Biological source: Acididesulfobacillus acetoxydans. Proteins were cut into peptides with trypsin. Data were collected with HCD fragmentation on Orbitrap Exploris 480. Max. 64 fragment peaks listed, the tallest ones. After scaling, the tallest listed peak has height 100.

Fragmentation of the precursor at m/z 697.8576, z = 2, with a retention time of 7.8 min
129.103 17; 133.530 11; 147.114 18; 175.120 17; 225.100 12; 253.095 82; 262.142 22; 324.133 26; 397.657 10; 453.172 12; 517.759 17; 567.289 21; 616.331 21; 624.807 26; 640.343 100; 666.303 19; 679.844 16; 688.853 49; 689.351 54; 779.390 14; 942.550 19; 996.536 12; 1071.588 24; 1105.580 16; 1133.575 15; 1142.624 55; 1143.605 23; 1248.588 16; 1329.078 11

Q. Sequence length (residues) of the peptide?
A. Peptide length = 13 residues.

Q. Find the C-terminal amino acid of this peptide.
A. Lysine [K].

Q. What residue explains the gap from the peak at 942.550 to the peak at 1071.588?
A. Gap of 129.038 observed, consistent with residue mass 129.043 for glutamate (E).

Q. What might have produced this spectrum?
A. DHAEGRLPGTVDK
Confidence: 0.99

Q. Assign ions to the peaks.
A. 129.103: y1-H2O, 147.114: y1, 225.100: a2, 253.095: b2, 262.142: y2, 324.133: b3, 453.172: b4, 517.759: b10 2+, 567.289: b11 2+, 616.331: y6, 624.807: b12 2+, 640.343: y12 2+, 666.303: b6, 688.853: precursor-H2O 2+, 689.351: precursor-NH3 2+, 779.390: b7, 942.550: y9, 1071.588: y10, 1105.580: a11, 1133.575: b11, 1142.624: y11, 1248.588: b12

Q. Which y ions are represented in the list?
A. y1, y2, y6, y9, y10, y11 and y12.

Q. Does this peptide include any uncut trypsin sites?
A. Yes, 1: after R6.

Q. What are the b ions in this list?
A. b2, b3, b4, b6, b7, b10, b11 and b12.